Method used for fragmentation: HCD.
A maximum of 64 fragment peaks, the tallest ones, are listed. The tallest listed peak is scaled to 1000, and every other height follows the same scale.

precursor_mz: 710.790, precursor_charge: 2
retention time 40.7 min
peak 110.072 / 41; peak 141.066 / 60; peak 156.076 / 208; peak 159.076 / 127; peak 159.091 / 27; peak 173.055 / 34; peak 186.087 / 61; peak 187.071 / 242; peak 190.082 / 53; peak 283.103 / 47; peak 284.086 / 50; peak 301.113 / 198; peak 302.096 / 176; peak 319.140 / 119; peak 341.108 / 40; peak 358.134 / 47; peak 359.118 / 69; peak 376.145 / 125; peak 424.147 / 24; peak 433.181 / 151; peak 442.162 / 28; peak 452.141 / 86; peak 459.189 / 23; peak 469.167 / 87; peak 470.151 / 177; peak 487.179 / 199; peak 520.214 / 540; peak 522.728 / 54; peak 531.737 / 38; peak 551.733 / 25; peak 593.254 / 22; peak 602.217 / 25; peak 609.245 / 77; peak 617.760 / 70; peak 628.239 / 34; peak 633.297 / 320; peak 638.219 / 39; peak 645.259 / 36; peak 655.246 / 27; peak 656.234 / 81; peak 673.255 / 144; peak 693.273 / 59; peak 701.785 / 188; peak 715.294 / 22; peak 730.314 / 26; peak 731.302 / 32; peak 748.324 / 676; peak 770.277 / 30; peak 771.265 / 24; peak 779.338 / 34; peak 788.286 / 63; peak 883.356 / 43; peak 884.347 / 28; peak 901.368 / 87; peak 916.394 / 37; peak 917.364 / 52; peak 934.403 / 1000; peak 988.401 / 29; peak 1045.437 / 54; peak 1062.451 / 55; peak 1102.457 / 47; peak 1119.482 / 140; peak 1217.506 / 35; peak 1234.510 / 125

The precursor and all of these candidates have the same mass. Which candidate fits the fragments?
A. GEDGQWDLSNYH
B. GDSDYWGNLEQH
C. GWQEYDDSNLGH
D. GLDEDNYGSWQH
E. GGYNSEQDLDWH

A
In terms of matched b and y ions, the counts are 19 for A, 2 for B, 1 for C, 1 for D and 1 for E.

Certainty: confident, 99%
Interpreted peaks:
156.076,y1 +H
319.140,y2 +Y
433.181,y3 +N
520.214,y4 +S
633.297,y5 +L
748.324,y6 +D
934.403,y7 +W
531.737,y8^2+ +Q
1119.482,y9 +G
1234.510,y10 +D
617.760,y10^2+
187.071,b2 +GE
302.096,b3 +D
359.118,b4 +G
487.179,b5 +Q
673.255,b6 +W
788.286,b7 +D
901.368,b8 +L
988.401,b9 +S
730.314,y6-18
731.302,y6-17
916.394,y7-18
459.189,y7-17^2+
1045.437,y8-17
522.728,y8-18^2+
551.733,y9-17^2+
609.245,y10-17^2+
284.086,b3-18
341.108,b4-18
469.167,b5-18
470.151,b5-17
655.246,b6-18
656.234,b6-17
770.277,b7-18
883.356,b8-18
884.347,b8-17
159.076,a2
645.259,a6
701.785,p-18^2+
173.055,int DG
186.087,int GQ
301.113,int DGQ
110.072,Imm-H
159.091,Imm-W